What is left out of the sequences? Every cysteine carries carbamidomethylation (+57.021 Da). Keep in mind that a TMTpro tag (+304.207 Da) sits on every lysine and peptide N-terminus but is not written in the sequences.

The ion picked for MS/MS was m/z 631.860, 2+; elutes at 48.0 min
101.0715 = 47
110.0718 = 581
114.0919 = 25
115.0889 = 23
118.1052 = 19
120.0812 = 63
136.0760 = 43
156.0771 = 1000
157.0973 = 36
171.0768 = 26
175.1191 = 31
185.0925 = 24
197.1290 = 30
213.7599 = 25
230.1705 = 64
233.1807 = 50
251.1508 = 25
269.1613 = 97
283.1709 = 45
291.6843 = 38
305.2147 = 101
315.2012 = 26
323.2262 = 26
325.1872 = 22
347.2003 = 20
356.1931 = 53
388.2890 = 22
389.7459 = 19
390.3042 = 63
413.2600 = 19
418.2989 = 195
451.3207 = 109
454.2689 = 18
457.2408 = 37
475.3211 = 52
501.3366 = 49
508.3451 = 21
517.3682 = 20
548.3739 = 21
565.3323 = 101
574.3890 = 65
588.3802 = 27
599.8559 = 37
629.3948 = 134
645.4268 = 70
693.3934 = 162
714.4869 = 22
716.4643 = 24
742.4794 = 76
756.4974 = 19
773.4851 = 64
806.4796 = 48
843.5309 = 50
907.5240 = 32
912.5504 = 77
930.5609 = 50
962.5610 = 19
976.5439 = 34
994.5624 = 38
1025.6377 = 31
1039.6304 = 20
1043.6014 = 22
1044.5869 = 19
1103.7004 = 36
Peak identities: 101.0715 [immonium Q]; 110.0718 [immonium H]; 156.0771 [y_1]; 251.1508 [y_2-H2O]; 269.1613 [y_2]; 305.2147 [intact tag]; 356.1931 [y_3]; 390.3042 [a_1]; 418.2989 [b_1]; 457.2408 [y_4]; 501.3366 [b_2-CH4SO]; 565.3323 [b_2]; 599.8559 [prec-CH4SO++]; 629.3948 [b_3-CH4SO]; 693.3934 [b_3]; 742.4794 [b_4-CH4SO]; 806.4796 [b_4]; 843.5309 [b_5-CH4SO]; 907.5240 [b_5]; 930.5609 [b_6-CH4SO]; 976.5439 [b_6-H2O]; 994.5624 [b_6]
Rank 1: LM[Oxidation]QITSLH (99%)
Calculated monoisotopic mass: 1261.7025 Da; Species: Homo sapiens; Neutral mass: 1261.705 Da; Stretches of unproven order: none

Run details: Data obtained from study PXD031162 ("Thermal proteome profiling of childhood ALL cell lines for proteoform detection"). Source species: Homo sapiens. The protease here was trypsin. MS2 spectra: HCD, acquired on Q Exactive HF.